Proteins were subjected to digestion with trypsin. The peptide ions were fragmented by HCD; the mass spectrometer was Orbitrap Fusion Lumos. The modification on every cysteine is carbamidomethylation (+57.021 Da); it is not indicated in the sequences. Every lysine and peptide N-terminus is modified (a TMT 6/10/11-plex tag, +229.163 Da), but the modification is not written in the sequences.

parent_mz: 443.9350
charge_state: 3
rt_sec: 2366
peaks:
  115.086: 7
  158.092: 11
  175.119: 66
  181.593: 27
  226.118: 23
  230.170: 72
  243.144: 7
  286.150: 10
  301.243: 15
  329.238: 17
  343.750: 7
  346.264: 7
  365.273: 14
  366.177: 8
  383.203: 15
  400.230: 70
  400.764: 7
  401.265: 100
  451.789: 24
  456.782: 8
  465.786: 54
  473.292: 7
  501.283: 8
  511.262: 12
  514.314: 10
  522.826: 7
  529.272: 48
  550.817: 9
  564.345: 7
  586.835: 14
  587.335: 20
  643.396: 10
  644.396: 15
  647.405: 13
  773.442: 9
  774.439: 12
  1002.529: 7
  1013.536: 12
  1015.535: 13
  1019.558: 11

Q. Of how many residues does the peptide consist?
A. 7 residues.

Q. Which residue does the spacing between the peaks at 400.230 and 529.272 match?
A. Gap: 129.042 | Match: glutamate (E) | Residue mass: 129.043

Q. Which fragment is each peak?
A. 175.119 = y1 | 400.230 = y3 | 529.272 = y4 | 501.283 = y6^2 | 329.238 = b1 | 343.750 = b2^2 | 401.265 = b3^2 | 465.786 = b4^2 | 514.314 = b5^2 | 158.092 = y1-NH3 | 286.150 = y2-NH3 | 383.203 = y3-NH3 | 511.262 = y4-H2O | 456.782 = b4-H2O^2 | 301.243 = a1 | 226.118 = internal PQ | 473.292 = internal KD | 230.170 = intact tag

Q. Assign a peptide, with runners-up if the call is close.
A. VKDEPQR
Reliability: 99%